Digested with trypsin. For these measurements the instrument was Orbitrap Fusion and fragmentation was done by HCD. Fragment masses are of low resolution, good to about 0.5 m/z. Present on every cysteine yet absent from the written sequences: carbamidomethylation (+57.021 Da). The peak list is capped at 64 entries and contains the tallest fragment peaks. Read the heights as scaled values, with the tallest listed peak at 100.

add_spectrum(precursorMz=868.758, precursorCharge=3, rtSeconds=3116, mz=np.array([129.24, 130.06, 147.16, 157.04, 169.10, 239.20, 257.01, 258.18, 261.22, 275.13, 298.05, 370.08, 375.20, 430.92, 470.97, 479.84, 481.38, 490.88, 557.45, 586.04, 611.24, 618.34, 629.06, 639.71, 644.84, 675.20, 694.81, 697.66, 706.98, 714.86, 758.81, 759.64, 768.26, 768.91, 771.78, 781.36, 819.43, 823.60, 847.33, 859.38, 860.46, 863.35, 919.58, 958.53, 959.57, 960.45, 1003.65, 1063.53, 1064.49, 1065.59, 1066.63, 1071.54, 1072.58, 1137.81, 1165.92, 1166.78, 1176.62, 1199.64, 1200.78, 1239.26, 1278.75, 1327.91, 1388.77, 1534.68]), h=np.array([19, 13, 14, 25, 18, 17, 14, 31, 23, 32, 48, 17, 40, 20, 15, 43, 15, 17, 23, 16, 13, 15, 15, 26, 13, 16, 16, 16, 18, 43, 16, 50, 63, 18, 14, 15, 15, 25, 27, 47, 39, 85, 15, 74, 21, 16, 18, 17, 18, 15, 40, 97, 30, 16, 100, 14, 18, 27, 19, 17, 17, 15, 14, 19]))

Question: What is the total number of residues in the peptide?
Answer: Number of residues: 23.

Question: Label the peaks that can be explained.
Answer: y1 (147.16) | y2 (275.13) | y7 (819.43) | y9 (1063.53) | y10 (1176.62) | y11++ (639.71) | b5 (557.45) | b8 (859.38) | b9++ (479.84) | b10 (1071.54) | b11 (1199.64) | b13++ (714.86) | b21++ (1165.92) | y2-NH3 (258.18) | b10 isotope (1072.58) | b11 isotope (1200.78)

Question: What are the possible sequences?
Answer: LGRDDCAAVLQQTLDEEKATDQK
Confidence: confident

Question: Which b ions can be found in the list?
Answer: b5, b8, b9, b10, b11, b13 and b21.

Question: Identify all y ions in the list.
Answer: y1, y2, y7, y9, y10 and y11.

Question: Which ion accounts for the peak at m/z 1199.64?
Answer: Ion b11 is the peak at m/z 1199.64: the first 11 residues (LGRDDCAAVLQ), charge 1+.

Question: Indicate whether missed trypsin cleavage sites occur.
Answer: The missed-cleavage count is 2, with no cut after R3 and K18.